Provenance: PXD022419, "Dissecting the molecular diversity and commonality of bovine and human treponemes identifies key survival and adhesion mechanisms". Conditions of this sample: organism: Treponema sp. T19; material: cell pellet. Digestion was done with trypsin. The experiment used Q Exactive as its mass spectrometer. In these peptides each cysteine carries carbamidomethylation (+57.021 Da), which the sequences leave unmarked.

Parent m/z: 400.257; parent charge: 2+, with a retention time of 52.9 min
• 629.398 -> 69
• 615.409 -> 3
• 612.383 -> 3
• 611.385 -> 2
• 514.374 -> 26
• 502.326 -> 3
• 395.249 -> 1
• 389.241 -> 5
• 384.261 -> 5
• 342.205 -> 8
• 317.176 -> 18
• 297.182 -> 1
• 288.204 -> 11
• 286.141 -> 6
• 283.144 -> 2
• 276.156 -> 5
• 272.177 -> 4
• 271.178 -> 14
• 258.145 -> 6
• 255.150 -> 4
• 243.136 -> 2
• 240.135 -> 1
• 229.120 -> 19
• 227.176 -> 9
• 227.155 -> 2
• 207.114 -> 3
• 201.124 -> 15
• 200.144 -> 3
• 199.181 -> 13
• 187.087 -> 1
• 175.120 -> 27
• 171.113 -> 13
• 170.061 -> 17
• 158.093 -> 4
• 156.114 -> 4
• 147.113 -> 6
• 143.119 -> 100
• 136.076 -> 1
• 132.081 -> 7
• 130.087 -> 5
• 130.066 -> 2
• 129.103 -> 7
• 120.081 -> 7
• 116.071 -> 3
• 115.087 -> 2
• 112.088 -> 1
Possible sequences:
  GIDLLIR (0.55)
  GLDLLLR (0.20)
  none of these (0.25)
Leucine and isoleucine cannot be told apart here.
Measured neutral mass: 798.499 Da
Peak annotations under the best match: a2 = 143.119 | y5 = 629.398 | y1 = 175.120 | y4 = 514.374 | internal ID = 229.120 | internal ID-CO = 201.124 | y2-NH3 = 271.178 | b2 = 171.113 | internal LL-CO = 199.181 | y2 = 288.204 | internal LL = 227.176 | internal IDL = 342.205 | b3 = 286.141 | a3 = 258.145 | y3-NH3 = 384.261 | y1-NH3 = 158.093 | y5-H2O = 611.385 | imm(R-NH3) = 112.088